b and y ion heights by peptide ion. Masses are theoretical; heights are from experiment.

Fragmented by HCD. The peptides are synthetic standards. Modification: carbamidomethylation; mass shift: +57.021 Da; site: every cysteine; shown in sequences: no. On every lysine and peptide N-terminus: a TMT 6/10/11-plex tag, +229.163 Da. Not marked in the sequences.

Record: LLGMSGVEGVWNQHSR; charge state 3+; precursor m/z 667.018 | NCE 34
175.119 170 y1
200.109 10 y3++
262.151 150 y2
264.138 10 y4++
321.159 30 y5++
343.254 190 b1
399.210 140 y3
414.199 110 y6++
456.338 160 b2
463.733 40 y7++
492.244 30 y8++
513.360 370 b3
527.268 140 y4
556.765 30 y9++
641.311 370 y5
644.400 280 b4
731.432 240 b5
788.454 999 b6
827.391 679 y6
887.522 280 b7
926.459 110 y7
983.481 410 y8
1016.565 150 b8
1073.586 320 b9
1112.523 320 y9
1172.655 100 b10
1211.592 20 y10
1268.613 20 y11
1355.645 20 y12

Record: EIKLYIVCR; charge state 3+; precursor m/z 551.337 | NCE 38
175.119 430 y1
335.150 50 y2
359.213 200 b1
415.281 200 b3++
434.218 70 y3
471.823 360 b4++
547.302 90 y4
553.355 999 b5++
590.857 130 y7++
609.897 639 b6++
647.399 250 y8++
659.431 240 b7++
710.365 120 y5
739.446 150 b8++
823.449 90 y6
1105.702 20 b5

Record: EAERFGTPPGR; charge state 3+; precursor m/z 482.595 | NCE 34
175.119 500 y1
213.627 250 y4++
329.193 166 y3
358.200 500 b4++
359.213 166 b1
426.246 749 y4
430.250 166 b2
444.246 416 y8++
460.245 166 b6++
510.769 999 b7++
527.294 83 y5
544.286 250 y10++
559.292 250 b3
584.315 250 y6
636.333 666 b10++
731.383 250 y7

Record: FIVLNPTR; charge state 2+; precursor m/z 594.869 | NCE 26
175.119 999 y1
373.219 230 y3
377.239 629 b1
487.262 160 y4
490.323 440 b2
589.391 390 b3
600.346 200 y5
699.415 460 y6
702.475 470 b4
812.499 649 y7
816.518 929 b5
1014.619 470 b7

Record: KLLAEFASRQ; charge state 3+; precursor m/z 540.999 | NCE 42
147.076 160 y1
294.218 460 b1++
303.178 40 y2
350.760 470 b2++
390.210 40 y3
407.302 480 b3++
442.820 280 b4++
461.247 110 y4
507.342 999 b5++
580.876 400 b6++
587.428 80 b1
608.315 220 y5
616.394 230 b7++
659.910 110 b8++
700.512 40 b2
737.358 100 y6
808.395 210 y7
813.596 20 b3
884.633 20 b4
921.479 110 y8
1013.676 50 b5
1034.563 100 y9

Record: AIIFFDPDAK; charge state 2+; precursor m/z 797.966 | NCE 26
301.207 130 b1
376.276 60 y1
414.291 230 b2
447.313 490 y2
527.375 250 b3
659.393 999 y4
674.444 140 b4
774.419 100 y5
821.512 100 b5
921.488 100 y6
936.539 769 b6
1068.556 150 y7
1148.619 230 b8
1181.640 120 y8
1219.656 20 b9
1294.724 50 y9

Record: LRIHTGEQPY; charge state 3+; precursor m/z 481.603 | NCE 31
182.081 20 y1
279.134 370 y2
375.253 40 b4++
425.777 10 b5++
454.287 80 b6++
518.809 619 b7++
582.838 999 b8++
1036.610 60 b7

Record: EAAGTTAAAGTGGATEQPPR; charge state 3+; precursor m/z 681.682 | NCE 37
175.119 531 y1
272.172 219 y2
369.224 999 y3
497.283 437 y4
501.287 156 b3
558.308 265 b4
626.326 265 y5
659.356 593 b5
727.373 624 y6
760.404 765 b6
798.410 281 y7
831.441 671 b7
855.432 702 y8
902.478 843 b8
912.453 999 y9
973.515 328 b9
1013.501 343 y10
1070.522 780 y11
1141.560 328 y12

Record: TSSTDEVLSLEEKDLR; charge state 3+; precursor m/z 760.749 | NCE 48
175.119 490 y1
288.203 999 y2
331.218 160 b1
403.230 20 y3
418.250 100 b2
505.282 90 b3
606.330 50 b4
721.357 380 b5
760.488 10 y4
850.399 190 b6
889.530 10 y5
949.468 50 b7
1062.552 20 b8
1149.584 10 b9
1218.689 20 y8

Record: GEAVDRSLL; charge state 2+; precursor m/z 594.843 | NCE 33
132.102 90 y1
245.186 150 y2
287.192 120 b1
332.218 30 y3
416.234 410 b2
429.238 869 b6++
472.754 450 b7++
487.271 270 b3
488.319 999 y4
529.296 689 b8++
603.346 100 y5
701.367 909 b5
773.452 260 y7
902.494 50 y8

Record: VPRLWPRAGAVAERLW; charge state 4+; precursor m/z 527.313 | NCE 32
205.097 378 y1
291.700 567 b3++
318.181 135 y2
329.239 216 b1
337.685 162 y5++
348.242 54 b4++
378.908 405 b7+++
387.219 108 y6++
402.587 54 b8+++
421.594 81 b9+++
441.282 216 b5++
445.273 81 b10+++
474.282 189 y3
478.296 189 b11+++
501.975 189 b12+++
544.989 432 b13+++
593.337 135 y15+++
597.023 54 b14+++
603.325 378 y4
613.344 891 y11++
674.362 999 y5
706.383 324 y12++
762.925 351 y13++
773.430 189 y6
972.526 81 y9

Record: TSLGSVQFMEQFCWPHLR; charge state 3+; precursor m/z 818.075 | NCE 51
175.119 230 y1
288.203 90 y2
331.218 220 b1
418.250 490 b2
425.262 50 y3
522.315 230 y4
531.334 310 b3
588.355 729 b4
675.387 999 b5
708.394 50 y5
774.456 210 b6
868.425 40 y6
902.514 200 b7
1015.493 30 y7
1049.583 20 b8
1143.552 20 y8